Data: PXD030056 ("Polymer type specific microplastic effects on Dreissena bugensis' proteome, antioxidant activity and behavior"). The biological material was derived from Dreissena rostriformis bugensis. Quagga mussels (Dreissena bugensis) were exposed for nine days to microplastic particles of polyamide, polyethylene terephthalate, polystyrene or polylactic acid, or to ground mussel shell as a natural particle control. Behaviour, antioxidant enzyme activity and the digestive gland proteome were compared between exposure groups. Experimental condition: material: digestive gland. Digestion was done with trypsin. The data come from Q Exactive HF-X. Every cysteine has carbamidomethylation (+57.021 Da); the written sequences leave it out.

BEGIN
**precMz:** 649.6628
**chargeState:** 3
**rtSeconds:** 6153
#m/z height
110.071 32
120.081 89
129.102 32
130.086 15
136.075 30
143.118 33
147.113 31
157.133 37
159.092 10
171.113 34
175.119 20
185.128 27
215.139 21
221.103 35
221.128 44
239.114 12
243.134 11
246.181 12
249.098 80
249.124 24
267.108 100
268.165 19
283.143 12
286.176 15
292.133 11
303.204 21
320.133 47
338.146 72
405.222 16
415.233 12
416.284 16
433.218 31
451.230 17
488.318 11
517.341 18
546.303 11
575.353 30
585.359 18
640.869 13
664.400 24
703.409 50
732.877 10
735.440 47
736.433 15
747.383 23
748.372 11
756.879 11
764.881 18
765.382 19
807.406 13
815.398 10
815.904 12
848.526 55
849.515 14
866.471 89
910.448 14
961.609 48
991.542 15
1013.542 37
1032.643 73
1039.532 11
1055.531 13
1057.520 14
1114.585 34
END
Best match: VAFTGSTEVGHLVM(+15.99)QAAGR
Reliability: very likely
Mods: oxidation on M14 | Chemical formula: C83H135N25O27S | Error: -0.7 ppm | Matched intensity: 18% | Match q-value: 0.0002
Assigned peaks:
110.071,imm. H
120.081,imm. F
143.118,a2+
171.113,b2+
175.119,y1+
732.877,y15-CH4SO++
748.372,y7+
764.881,y15++
765.382,y15++ 13C
815.398,y16++
815.904,y16++ 13C
991.542,y10-CH4SO+
1055.531,y10+
Likely interfering peptide: EHALLAFTLGVK (2+, m/z 649.88): y1+ 147.113, y2+ 246.181, b2+ 267.108, y3+ 303.204, b3+ 338.146, y4+ 416.284, b4+ 451.230, y6+ 664.400, y7+ 735.440, y8+ 848.526, y9+ 961.609, y10+ 1032.643